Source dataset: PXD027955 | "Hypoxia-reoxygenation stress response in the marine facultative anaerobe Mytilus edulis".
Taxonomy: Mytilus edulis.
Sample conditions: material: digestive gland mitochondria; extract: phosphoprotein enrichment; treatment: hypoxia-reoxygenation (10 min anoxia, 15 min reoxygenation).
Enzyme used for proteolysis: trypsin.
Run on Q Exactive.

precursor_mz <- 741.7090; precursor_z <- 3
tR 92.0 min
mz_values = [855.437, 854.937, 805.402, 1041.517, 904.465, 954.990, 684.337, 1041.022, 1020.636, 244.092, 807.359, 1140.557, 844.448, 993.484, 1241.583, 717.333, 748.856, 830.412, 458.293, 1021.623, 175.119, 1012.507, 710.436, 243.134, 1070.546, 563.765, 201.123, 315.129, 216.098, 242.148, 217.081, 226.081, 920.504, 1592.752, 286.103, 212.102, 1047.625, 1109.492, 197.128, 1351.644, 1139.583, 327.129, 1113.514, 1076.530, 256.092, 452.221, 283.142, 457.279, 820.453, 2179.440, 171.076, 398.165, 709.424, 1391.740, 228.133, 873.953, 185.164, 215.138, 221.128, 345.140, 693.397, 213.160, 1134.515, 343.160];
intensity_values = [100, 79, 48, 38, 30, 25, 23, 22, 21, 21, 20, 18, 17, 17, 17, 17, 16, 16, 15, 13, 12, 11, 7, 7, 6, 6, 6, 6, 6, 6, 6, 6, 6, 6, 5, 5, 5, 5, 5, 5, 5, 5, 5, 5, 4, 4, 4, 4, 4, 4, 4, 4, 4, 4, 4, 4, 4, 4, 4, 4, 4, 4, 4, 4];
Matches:
1. AAGDTVVLEIQYRPEEYNR: 0.99
Elemental formula: C97H151N27O33 | Mass error: +3.8 ppm | Matched intensity: 65% | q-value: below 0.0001 | Precursor neutral mass: 2222.105 Da
Matched peaks: 175.119 is y(1); 185.164 is internal VL-CO; 201.123 is internal TV; 213.160 is internal VL; 215.138 is internal LE-CO; 217.081 is internal DT; 242.148 is internal IQ; 243.134 is internal LE; 244.092 is internal AGD; 315.129 is b(4); 345.140 is internal AGDT; 398.165 is b(5)-H2O; 452.221 is y(3); 563.765 is y(8)++; 684.337 is y(10)++; 748.856 is y(11)++; 805.402 is y(12)++; 807.359 is y(6); 854.937 is y(13)++; 855.437 is y(13)++ iso1; 904.465 is y(14)++; 954.990 is y(15)++; 1012.507 is y(16)++; 1041.022 is y(17)++; 1041.517 is y(17)++ iso1; 1076.530 is y(18)++; 1109.492 is y(8)-NH3; 1592.752 is y(12)-NH3